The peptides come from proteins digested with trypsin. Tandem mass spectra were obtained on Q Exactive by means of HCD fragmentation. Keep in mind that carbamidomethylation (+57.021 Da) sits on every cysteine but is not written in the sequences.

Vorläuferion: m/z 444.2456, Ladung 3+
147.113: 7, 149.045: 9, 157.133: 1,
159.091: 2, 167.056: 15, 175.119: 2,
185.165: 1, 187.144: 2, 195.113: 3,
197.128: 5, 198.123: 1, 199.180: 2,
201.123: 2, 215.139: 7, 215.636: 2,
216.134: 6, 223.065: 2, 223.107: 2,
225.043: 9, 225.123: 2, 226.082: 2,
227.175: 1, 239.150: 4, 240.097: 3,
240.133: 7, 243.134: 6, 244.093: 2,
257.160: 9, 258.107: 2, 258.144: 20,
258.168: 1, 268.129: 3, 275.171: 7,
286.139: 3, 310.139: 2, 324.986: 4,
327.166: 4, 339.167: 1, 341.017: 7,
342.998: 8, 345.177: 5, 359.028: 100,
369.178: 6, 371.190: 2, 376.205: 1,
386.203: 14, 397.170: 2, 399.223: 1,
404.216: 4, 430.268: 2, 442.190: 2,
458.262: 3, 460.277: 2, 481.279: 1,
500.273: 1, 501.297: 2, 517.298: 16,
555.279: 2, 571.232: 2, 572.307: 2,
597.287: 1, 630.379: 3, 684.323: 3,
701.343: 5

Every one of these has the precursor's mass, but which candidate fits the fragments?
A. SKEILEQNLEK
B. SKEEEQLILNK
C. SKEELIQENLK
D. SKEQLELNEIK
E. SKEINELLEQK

E; SKEINELLEQK. b and y ions with a match: 4 for A, 3 for B, 3 for C, 3 for D and 10 for E.

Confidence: 0.99
Peak annotations:
ion	m/z
y2-NH3	258.144
y4	517.298
y3-H2O	386.203
y2-H2O	257.160
y1	147.113
y2	275.171
b2	216.134
b3	345.177
b6	701.343
b3-H2O	327.166
y3	404.216
y5	630.379
b4	458.262
b6-NH3	684.323
internal LEQ	371.190
b5-NH3	555.279
b5	572.307
a4	430.268
b2-H2O	198.123
y4-NH3	500.273